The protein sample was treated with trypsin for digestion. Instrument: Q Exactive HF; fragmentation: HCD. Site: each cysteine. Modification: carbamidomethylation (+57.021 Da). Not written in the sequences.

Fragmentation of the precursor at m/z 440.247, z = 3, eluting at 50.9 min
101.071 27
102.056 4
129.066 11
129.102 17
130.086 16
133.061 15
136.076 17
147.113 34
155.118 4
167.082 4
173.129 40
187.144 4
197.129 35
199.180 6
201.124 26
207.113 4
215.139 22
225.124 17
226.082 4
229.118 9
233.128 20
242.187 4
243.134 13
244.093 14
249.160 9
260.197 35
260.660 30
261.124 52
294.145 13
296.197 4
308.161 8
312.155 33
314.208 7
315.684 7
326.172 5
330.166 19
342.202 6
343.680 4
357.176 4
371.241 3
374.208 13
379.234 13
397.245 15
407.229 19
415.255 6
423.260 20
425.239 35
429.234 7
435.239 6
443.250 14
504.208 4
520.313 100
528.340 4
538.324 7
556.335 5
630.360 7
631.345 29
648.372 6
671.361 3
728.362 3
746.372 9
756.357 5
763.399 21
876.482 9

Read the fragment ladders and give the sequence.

Precursor m/z 440.247 at 3+ works out to 1317.719 Da neutral mass.

From the C-terminus, the y series, with water plus one proton (19.018) as its origin:
y1 147.113: +128.095 = K
y2 260.197: +113.084 = L/I
y3 423.260: +163.063 = Y
y4 520.313: +97.053 = P
y5 648.372: +128.059 = Q
y6 763.399: +115.027 = D
y7 876.482: +113.083 = L/I
MH+ - last y ion: 442.24 = residues left unassigned

b series | from N-terminus | start H+ (1.007):
b2 243.134: +242.127 = a gap (could be E + L/I, or K + N, in either order)
b3 330.166: +87.032 = S
b4 443.250: +113.084 = L/I
b5 556.335: +113.085 = L/I
b6 671.361: +115.026 = D

From these steps alone: [242.127 Da]SLLDQPYLK. Read L as L or I.

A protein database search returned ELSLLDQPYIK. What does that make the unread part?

Gap 242.127 -> EL (242.127)
The whole peptide comes to 1317.718 Da, against 1317.719 measured.

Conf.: 0.99
Peak identities: [(147.113, "y_1 +K"), (260.197, "y_2 +I"), (423.260, "y_3 +Y"), (520.313, "y_4 +P"), (260.660, "y_4++"), (648.372, "y_5 +Q"), (763.399, "y_6 +D"), (876.482, "y_7 +L"), (243.134, "b_2 +EL"), (330.166, "b_3 +S"), (443.250, "b_4 +L"), (556.335, "b_5 +L"), (671.361, "b_6 +D"), (129.102, "y_1-H2O"), (130.086, "y_1-NH3"), (242.187, "y_2-H2O"), (631.345, "y_5-NH3"), (746.372, "y_6-NH3"), (225.124, "b_2-H2O"), (312.155, "b_3-H2O"), (425.239, "b_4-H2O"), (538.324, "b_5-H2O"), (102.056, "a_1"), (215.139, "a_2"), (415.255, "a_4"), (528.340, "a_5"), (173.129, "internal LS-CO"), (201.124, "internal LS"), (229.118, "internal LD"), (233.128, "internal PY-CO"), (244.093, "internal DQ"), (261.124, "internal PY"), (296.197, "internal LSL-H2O"), (314.208, "internal LSL"), (342.202, "internal LLD"), (357.176, "internal LDQ"), (374.208, "internal PYI"), (429.234, "internal SLLD"), (504.208, "internal DQPY"), (101.071, "imm. Q"), (136.076, "imm. Y")]